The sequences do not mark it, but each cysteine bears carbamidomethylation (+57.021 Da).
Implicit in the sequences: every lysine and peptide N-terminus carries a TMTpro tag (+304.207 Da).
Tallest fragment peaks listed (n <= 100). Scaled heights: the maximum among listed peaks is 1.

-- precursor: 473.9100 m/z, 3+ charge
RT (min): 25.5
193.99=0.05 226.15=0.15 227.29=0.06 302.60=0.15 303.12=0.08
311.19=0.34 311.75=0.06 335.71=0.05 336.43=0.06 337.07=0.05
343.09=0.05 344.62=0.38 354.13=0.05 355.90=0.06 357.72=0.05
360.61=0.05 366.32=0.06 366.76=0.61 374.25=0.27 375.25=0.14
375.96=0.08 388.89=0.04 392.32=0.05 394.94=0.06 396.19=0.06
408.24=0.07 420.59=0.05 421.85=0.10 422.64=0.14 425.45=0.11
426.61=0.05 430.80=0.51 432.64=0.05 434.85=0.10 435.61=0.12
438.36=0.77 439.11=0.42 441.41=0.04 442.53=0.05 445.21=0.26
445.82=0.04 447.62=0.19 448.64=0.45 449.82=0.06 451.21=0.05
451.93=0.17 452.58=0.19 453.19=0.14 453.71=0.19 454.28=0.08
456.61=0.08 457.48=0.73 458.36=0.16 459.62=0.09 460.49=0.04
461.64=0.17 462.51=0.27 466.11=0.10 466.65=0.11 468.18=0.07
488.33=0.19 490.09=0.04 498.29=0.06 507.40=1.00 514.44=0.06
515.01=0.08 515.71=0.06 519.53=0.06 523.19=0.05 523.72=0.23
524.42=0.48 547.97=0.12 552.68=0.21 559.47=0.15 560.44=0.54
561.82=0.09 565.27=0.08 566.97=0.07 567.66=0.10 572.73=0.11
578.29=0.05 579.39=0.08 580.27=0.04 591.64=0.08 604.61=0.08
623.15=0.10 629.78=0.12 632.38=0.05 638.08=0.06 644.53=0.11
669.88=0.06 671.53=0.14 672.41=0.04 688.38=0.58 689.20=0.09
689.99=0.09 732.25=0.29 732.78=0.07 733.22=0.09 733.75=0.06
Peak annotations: 303.12 = y2; 374.25 = y3; 445.21 = y4; 560.44 = y5; 688.38 = y6; 344.62 = y6 2+; 457.48 = y8 2+; 392.32 = b1; 507.40 = b2; 430.80 = b5 2+; 488.33 = b6 2+; 523.72 = b7 2+; 559.47 = b8 2+; 515.01 = y9 2+ or b7-H2O 2+; 689.20 = y6 iso1
Proposed sequence: SDPQQDAAQR
Confidence: 0.99
Other candidates: n/a
PTMs: only the fixed ones
Molecular formula: C51[13C]7H95N17[15N]2O22
Theoretical neutral mass: 1418.7075 Da
Explained intensity: 33%
Bonds covered: 7 of 9
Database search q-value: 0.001
Source protein: Calcium-binding protein 4 (Cabp4, Q8VHC5)
Location: 97-106
Organism: Mus musculus
Observed mass: 1418.708 Da

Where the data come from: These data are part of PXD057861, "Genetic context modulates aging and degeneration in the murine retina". The biological material was derived from Mus musculus. The digestion used trypsin. These are CID spectra acquired on Orbitrap Eclipse. Low-resolution MS/MS; allow 0.5 m/z on fragment masses.